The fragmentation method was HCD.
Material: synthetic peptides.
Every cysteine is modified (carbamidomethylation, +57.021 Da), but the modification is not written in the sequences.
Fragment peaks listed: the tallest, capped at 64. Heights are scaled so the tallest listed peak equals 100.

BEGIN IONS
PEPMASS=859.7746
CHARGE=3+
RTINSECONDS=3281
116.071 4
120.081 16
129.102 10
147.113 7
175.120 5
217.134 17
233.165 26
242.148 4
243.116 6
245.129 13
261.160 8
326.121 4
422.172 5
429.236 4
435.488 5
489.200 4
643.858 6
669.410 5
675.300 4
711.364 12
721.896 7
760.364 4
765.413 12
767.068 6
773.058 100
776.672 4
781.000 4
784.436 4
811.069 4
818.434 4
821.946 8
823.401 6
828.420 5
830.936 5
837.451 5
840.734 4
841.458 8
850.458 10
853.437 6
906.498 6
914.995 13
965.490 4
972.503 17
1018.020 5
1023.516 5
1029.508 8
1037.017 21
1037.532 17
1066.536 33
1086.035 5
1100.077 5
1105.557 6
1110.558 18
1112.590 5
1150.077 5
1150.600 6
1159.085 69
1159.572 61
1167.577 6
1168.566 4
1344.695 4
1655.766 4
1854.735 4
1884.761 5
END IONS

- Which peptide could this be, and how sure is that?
  FIPFEDWISGVHKDSQGFNLIK (confident)

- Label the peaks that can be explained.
  147.11,y_1
906.50,y_8
643.86,y_11^2
721.90,y_13^2
765.41,y_14^2
821.95,y_15^2
915.00,y_16^2
972.50,y_17^2
1037.02,y_18^2
1110.56,y_19^2
1159.09,y_20^2
773.06,y_20^3
261.16,b_2
1159.57,b_20^2
129.10,y_1-H2O
1150.08,y_20-H2O^2
233.17,a_2
217.13,int PF-CO
245.13,int PF
489.20,int PFED
120.08,imm. F